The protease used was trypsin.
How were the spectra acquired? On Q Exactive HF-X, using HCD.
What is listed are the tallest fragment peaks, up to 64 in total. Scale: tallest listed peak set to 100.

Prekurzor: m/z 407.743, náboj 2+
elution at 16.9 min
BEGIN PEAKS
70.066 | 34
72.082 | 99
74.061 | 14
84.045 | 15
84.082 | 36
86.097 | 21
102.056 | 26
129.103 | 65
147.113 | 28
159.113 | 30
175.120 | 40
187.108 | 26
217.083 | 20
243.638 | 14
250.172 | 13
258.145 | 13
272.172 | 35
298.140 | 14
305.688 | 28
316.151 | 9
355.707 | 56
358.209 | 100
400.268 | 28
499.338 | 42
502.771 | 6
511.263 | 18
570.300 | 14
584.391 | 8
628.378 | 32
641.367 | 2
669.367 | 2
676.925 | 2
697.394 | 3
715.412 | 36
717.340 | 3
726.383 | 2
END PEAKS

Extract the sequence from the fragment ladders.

A precursor at m/z 407.743 with charge 2+ means a neutral mass of 813.471 Da.

In the y series, reading runs from the C-terminus and begins at water plus a proton (19.018):
y1 175.120: +156.102 = R
y2 272.172: +97.052 = P
y3 400.268: +128.096 = K
y4 499.338: +99.070 = V
y5 628.378: +129.040 = E
y6 715.412: +87.034 = S
Remaining mass between the last y ion and MH+: 99.07 = V

b ladder, starting at 1.007 for a proton, read from the N-terminus:
b2 187.108: +186.101 = a gap that may be S + V (this step gives no order)
b3 316.151: +129.043 = E

The match is the peptide VSEVKPR. Its calculated mass is 813.471 Da.

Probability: 99%
Ions assigned: 70.066 is imm. P, 72.082 is imm. V, 84.045 is imm. E-H2O, 84.082 is imm. K-NH3, 102.056 is imm. E, 159.113 is a2, 175.120 is y1, 187.108 is b2, 217.083 is int(SE), 250.172 is y4++, 272.172 is y2, 298.140 is b3-H2O, 305.688 is y5-H2O++, 316.151 is b3, 358.209 is y6++, 400.268 is y3, 499.338 is y4, 628.378 is y5, 697.394 is y6-H2O, 715.412 is y6